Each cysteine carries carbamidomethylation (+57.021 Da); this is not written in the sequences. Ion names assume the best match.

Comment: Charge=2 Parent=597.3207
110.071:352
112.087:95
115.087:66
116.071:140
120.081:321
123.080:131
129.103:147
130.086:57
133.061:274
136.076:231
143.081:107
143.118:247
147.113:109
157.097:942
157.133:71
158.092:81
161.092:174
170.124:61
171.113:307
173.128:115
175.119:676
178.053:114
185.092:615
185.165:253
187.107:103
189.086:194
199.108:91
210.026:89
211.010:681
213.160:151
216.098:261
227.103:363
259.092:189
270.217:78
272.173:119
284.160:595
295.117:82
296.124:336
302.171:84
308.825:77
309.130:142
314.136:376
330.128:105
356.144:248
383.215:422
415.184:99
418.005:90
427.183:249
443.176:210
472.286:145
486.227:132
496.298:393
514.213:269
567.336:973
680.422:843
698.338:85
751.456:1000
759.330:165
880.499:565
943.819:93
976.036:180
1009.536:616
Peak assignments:
m/z 751.456: y7
m/z 567.336: y5
m/z 157.097: a2
m/z 680.422: y6
m/z 175.119: y1
m/z 1009.536: y9
m/z 185.092: b2
m/z 880.499: y8
m/z 383.215: y3
m/z 496.298: y4
m/z 314.136: b3
m/z 227.103: int PE
m/z 110.071: immonium H
m/z 296.124: b3-18
m/z 514.213: b5
m/z 427.183: int PEEA
m/z 356.144: int PEE
m/z 443.176: b4
m/z 259.092: int EE
m/z 330.128: int EEA
m/z 415.184: a4
m/z 112.087: immonium R-17
m/z 199.108: int PE-28
m/z 698.338: b7
m/z 158.092: y1-17
Call: SPEEALAIAHR
Conf.: strong
Modified residues: none
Chemical formula: C51H84N16O17
Bond coverage: 8 of 10
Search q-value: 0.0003
Protein: Carbamoyl phosphate synthase large chain (carB, Q31QC6)
Measured neutral mass: 1192.627 Da
Order not fixed by the main ion series: S1-P2, A9-H10

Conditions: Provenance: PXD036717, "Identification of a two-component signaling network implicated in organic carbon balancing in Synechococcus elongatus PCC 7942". The sample analysed here came from Synechococcus elongatus PCC 7942 = FACHB-805. Sample conditions: strain: PCC 7942; material: cells; genotype: sucrose export strain (CscB-SPS); extract: streptavidin-enriched biotinylated proteins; comparison: RpaA-APEX2 bait versus parent strain without fusion. Cleaved with trypsin. The instrument was Q Exactive. Charge deconvolution was applied to those fragments whose charge was readable.